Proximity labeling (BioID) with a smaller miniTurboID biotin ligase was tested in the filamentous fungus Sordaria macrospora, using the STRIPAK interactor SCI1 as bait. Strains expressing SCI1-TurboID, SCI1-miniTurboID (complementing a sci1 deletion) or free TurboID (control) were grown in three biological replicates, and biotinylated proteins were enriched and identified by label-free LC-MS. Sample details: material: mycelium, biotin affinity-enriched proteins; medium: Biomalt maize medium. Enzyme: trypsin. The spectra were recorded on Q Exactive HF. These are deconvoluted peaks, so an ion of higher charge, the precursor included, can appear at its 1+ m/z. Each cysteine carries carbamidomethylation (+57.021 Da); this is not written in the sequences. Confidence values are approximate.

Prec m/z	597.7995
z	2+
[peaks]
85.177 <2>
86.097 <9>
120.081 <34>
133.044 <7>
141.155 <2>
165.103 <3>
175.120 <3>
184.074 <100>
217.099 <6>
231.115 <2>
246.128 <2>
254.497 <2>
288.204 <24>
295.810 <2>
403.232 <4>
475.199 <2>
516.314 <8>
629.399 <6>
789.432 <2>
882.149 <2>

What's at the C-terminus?
Arginine [R].

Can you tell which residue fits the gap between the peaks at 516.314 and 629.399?
A gap of 113.085 fits leucine or isoleucine (L/I), residue mass 113.084.

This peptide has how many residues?
9 residues in total.

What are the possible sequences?
(-17.03)-QFFCILDLR 99%

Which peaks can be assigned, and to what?
175.120 → y1
288.204 → y2
403.232 → y3
516.314 → y4
629.399 → y5
789.432 → y6
231.115 → a2
86.097 → L/I immonium
120.081 → F immonium
133.044 → C(cam) immonium